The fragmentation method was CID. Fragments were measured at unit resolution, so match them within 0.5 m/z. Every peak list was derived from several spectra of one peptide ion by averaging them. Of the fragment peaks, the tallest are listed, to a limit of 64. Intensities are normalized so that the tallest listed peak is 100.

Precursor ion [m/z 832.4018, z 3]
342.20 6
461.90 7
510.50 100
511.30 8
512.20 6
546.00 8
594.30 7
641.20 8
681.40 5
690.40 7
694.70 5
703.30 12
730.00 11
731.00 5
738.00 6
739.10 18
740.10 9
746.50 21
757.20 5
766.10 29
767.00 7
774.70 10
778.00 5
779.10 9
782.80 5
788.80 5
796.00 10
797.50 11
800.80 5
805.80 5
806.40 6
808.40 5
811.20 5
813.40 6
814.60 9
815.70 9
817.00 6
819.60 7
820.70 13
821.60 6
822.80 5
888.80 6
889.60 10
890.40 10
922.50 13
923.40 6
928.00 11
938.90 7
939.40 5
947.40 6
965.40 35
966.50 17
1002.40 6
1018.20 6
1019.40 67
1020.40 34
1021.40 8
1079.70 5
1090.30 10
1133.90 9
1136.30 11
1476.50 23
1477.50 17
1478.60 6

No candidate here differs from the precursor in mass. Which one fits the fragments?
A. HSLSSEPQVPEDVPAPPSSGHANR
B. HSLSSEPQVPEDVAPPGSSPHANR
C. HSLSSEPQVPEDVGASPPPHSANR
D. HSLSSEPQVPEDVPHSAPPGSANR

B, namely HSLSSEPQVPEDVAPPGSSPHANR. Matching b and y ions: 14 for A, 20 for B, 16 for C and 13 for D.

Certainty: firm
What each peak is: 342.20 = y3-H2O, 510.50 = y10 2+, 594.30 = y5, 641.20 = b6, 681.40 = y6, 703.30 = b13 2+, 730.00 = b14-H2O 2+, 739.10 = b14 2+, 766.10 = y15 2+, 774.70 = b23 3+, 806.40 = y16-H2O 2+, 922.50 = y9, 923.40 = y9 M+1, 928.00 = y18 2+, 947.40 = b9-H2O, 965.40 = b9, 966.50 = b9 M+1, 1002.40 = y10-NH3, 1019.40 = y10, 1020.40 = y10 M+1, 1079.70 = y21 2+, 1090.30 = y11, 1136.30 = y22 2+, 1476.50 = b14, 1477.50 = b14 M+1